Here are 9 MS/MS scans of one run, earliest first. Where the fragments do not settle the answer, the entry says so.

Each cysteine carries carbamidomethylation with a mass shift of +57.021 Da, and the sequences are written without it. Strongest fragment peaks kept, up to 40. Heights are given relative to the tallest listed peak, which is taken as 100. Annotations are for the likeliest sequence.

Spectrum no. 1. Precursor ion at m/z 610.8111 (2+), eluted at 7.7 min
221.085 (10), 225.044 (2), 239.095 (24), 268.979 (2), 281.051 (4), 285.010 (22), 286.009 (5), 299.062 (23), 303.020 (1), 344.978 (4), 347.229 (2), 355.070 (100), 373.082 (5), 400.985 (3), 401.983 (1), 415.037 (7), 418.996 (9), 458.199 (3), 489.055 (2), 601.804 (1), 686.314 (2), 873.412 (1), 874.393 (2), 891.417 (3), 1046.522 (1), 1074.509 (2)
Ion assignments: 347.229 [y2]; 458.199 [b4]; 686.314 [b6]; 874.393 [b8]; 1074.509 [b9]; 601.804 [p-H2O^2]
Plausible peptides:
#1 RGEDVETSK[Lactyl]K, 40%
#2 another sequence or form, 60%
Measured neutral mass: 1219.608 Da

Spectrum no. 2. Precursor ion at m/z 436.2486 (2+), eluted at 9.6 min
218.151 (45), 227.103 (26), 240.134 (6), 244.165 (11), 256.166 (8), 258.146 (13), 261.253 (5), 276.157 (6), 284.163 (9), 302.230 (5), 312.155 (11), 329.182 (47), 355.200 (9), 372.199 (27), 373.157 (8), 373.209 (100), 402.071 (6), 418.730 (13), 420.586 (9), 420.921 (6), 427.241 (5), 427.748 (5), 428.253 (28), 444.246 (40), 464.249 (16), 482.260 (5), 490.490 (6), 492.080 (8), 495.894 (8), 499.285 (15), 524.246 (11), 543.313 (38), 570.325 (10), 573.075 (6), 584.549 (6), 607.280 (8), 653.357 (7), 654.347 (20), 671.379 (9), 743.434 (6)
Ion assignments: 218.151 [y2]; 444.246 [y4]; 543.313 [y5]; 671.379 [y7]; 329.182 [b3]; 428.253 [b4]; 654.347 [b6]; 653.357 [y7-H2O]; 312.155 [b3-NH3]; 244.165 [a2]; 427.241 [p-H2O^2]; 227.103 [int. PE]
Plausible peptides:
#1 K[Lactyl]AGVPEAK, 75%
#2 K[Lactyl]GAVPEAK, 15%
The order of two neighbouring residues is in doubt.
Measured neutral mass: 870.483 Da

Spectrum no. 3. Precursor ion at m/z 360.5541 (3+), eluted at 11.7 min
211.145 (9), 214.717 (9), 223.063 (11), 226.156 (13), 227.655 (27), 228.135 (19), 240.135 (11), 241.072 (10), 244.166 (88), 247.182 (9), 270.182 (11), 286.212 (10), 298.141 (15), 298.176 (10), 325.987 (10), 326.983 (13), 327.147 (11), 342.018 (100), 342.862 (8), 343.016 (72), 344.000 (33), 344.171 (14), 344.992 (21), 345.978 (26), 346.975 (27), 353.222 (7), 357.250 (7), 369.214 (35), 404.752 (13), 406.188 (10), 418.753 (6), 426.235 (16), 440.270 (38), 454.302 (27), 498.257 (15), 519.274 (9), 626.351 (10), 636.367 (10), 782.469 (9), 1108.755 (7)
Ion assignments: 244.166 [y2]; 357.250 [y3]; 454.302 [y4]; 227.655 [y4^2]; 440.270 [y8^2]; 298.176 [b2]; 369.214 [b3]; 498.257 [b4]; 626.351 [b5]; 418.753 [b7^2]; 226.156 [y2-H2O]; 270.182 [a2]; 298.141 [int. PAE]; 426.235 [int. PAEK]; 636.367 [int. PAEKPL]
Plausible peptides:
#1 K[Lactyl]PAEKPLPK, 90%
Elemental formula: C50H86N12O14 | Protein match: Hepatoma-derived growth factor-related protein 2 (HDGFL2, Q7Z4V5) | Measured neutral mass: 1078.640 Da

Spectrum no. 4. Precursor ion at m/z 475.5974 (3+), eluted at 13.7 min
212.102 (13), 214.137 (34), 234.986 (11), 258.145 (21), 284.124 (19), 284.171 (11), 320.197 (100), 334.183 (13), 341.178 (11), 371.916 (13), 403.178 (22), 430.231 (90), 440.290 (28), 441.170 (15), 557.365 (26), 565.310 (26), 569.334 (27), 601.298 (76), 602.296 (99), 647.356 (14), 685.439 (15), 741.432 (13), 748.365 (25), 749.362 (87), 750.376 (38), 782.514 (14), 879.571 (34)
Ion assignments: 557.365 [y4]; 782.514 [y6]; 879.571 [y7]; 440.290 [y7^2]; 569.334 [y10^2]
Plausible peptides:
#1 SAEGSNPPKPLK[Lactyl]K, 35%
#2 another sequence or form, 65%
Measured neutral mass: 1423.770 Da

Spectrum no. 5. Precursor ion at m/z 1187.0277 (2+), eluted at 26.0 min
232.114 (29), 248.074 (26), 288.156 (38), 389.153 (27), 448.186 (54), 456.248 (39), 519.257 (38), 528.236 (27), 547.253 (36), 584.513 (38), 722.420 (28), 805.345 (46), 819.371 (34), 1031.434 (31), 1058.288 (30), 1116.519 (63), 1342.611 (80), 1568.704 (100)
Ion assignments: 1116.519 [y11]; 1342.611 [y13]; 1568.704 [y15]; 288.156 [b2]; 448.186 [b3]; 547.253 [b4]; 805.345 [b6]; 1031.434 [b8]; 519.257 [a4]
Plausible peptides:
#1 K[Lactyl]SCVEEPEPEPEAAEGDGDKK, 40%
#2 another sequence or form, 60%
Measured neutral mass: 2372.041 Da

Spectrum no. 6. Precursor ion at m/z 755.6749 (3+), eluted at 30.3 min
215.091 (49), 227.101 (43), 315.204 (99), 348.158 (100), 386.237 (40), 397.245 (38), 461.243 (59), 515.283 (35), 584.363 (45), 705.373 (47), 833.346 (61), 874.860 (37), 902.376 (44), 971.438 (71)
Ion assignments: 315.204 [y3]; 386.237 [y4]; 515.283 [y5]; 971.438 [y9]; 902.376 [y17^2]; 348.158 [b2]; 461.243 [b3]; 397.245 [b3-CH4SO]; 227.101 [int. PE]
Plausible peptides:
#1 M[Oxidation]K[Lactyl]LPEHPEGGEPEDDEAPAK picked at isotope +1, 40%
#2 another sequence or form, 60%
Measured neutral mass: 2264.003 Da (M+1 peak)

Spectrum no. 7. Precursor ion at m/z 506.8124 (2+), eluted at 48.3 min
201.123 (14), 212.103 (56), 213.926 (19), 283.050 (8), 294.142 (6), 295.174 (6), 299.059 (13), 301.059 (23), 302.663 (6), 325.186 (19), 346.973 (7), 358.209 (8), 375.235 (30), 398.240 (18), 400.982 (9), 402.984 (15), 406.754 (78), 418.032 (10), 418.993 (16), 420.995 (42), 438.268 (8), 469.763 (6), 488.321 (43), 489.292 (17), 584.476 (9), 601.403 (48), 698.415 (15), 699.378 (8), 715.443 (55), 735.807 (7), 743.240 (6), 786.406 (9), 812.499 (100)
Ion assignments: 375.235 [y2]; 488.321 [y3]; 601.403 [y4]; 715.443 [y5]; 812.499 [y6]; 406.754 [y6^2]; 201.123 [b2]; 358.209 [y2-NH3]; 698.415 [y5-NH3]; 398.240 [y6-NH3^2]; 212.103 [int. PN]; 325.186 [int. PNI]; 438.268 [int. PNII]
Plausible peptides:
#1 TVPNIIK[Lactyl]R, 75%
#2 another sequence or form, 25%
Measured neutral mass: 1011.610 Da

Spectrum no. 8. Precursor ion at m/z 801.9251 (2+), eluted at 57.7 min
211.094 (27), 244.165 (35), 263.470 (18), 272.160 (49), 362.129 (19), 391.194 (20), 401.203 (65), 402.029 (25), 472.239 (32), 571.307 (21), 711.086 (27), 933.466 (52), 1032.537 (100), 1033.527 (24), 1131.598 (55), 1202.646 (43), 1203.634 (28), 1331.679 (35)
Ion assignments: 391.194 [y3]; 933.466 [y8]; 1032.537 [y9]; 1131.598 [y10]; 1202.646 [y11]; 1331.679 [y12]; 272.160 [b2]; 401.203 [b3]; 472.239 [b4]; 571.307 [b5]; 244.165 [a2]
Plausible peptides:
#1 K[Lactyl]AEAVVNTVDISER, 40%
#2 another sequence or form, 60%
Measured neutral mass: 1601.836 Da

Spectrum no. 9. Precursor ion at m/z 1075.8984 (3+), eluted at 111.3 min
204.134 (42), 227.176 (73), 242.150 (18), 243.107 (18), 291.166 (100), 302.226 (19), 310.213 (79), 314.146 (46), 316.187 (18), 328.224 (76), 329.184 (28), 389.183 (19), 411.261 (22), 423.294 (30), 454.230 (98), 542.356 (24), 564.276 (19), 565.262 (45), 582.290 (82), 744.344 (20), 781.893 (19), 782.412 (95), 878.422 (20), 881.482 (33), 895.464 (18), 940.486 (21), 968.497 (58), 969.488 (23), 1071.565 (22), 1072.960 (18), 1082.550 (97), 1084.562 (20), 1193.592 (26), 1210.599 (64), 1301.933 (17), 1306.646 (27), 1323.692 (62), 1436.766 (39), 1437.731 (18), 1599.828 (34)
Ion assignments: 204.134 [y2]; 291.166 [y3]; 454.230 [y4]; 582.290 [y5]; 782.412 [y6]; 881.482 [y7]; 968.497 [y8]; 1082.550 [y9]; 1210.599 [y10]; 1323.692 [y11]; 1436.766 [y12]; 1599.828 [y13]; 227.176 [b2]; 328.224 [b3]; 542.356 [b5]; 1071.565 [b10]; 564.276 [y5-H2O]; 565.262 [y5-NH3]; 1193.592 [y10-NH3]; 1306.646 [y11-NH3]; 310.213 [b3-H2O]; 423.294 [b4-H2O]; 242.150 [int. QI]; 243.107 [int. QN]; 316.187 [int. TIT]; 329.184 [int. K[Lactyl]Q]
Plausible peptides:
#1 IITITGTQDQIQN[Deamidated]AQYLLQNSVK[Lactyl]QYSGK, 40%
#2 IITITGTQDQIQNAQYLLQNSVK[Lactyl]QYSGK picked at isotope +1, 30%
#3 IITITGTQDQIQ[Deamidated]NAQYLLQNSVK[Lactyl]QYSGK, 10%
#4 IITITGTQDQIQNAQ[Deamidated]YLLQNSVK[Lactyl]QYSGK, 5%
A deamidated peptide is hard to tell from a heavier isotope of the unmodified one.
Protein match: Heterogeneous nuclear ribonucleoprotein K (HNRNPK, P61978) | Measured neutral mass: 3224.673 Da

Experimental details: In terms of species, the sample is from Homo sapiens. Sample details: strain: HepG2; material: cells; health: hepatoblastoma; genotype: SIRT1 knockout; extract: lysine lactylation peptide enrichment (pan anti-Kla). The peptides result from digestion with trypsin. The peptide ions were fragmented by HCD; the mass spectrometer was Q Exactive HF.